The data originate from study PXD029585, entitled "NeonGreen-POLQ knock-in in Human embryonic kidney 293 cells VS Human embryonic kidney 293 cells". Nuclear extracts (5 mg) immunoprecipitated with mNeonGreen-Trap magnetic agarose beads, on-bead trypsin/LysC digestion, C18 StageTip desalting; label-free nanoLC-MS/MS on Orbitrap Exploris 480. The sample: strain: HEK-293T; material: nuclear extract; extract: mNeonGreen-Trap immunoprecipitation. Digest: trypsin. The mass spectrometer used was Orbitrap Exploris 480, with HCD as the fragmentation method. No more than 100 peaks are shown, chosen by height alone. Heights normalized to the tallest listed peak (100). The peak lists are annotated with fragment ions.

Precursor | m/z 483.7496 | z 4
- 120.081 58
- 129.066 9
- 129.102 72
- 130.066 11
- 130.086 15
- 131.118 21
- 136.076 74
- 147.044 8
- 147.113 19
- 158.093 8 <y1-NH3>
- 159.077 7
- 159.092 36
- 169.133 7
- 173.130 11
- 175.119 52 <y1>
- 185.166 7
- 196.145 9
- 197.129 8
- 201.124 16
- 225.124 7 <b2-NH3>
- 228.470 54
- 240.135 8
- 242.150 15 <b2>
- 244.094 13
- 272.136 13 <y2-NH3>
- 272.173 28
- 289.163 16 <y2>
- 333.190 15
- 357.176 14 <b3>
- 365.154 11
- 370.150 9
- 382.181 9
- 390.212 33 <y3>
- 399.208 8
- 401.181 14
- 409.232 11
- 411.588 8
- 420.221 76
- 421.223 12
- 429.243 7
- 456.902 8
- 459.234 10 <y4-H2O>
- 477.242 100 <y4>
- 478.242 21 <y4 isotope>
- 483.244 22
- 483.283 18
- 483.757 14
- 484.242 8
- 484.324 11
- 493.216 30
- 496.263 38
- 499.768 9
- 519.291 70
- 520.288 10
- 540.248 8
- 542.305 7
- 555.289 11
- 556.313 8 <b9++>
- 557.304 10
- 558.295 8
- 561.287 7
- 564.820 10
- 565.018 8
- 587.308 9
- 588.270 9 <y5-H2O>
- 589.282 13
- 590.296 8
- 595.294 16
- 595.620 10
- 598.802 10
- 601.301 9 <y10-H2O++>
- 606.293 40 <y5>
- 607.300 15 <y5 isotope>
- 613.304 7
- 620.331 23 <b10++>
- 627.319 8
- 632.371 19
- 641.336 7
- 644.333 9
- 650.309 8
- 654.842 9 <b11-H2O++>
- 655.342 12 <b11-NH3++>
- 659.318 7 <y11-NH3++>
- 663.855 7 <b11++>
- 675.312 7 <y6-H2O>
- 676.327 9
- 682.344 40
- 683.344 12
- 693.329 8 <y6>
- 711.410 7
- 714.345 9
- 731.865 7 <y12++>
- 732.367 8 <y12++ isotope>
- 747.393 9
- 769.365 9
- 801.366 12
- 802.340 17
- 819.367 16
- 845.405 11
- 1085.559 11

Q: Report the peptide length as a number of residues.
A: Residue count: 16.

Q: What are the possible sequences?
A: LQDLKDRLEQSESTNR
Certainty: 0.99
Probable co-eluting peptide: QKEGNFDIVSGTR (3+), giving y3 333.190, y4 420.221, y5 519.291, y6 632.371, b7 819.367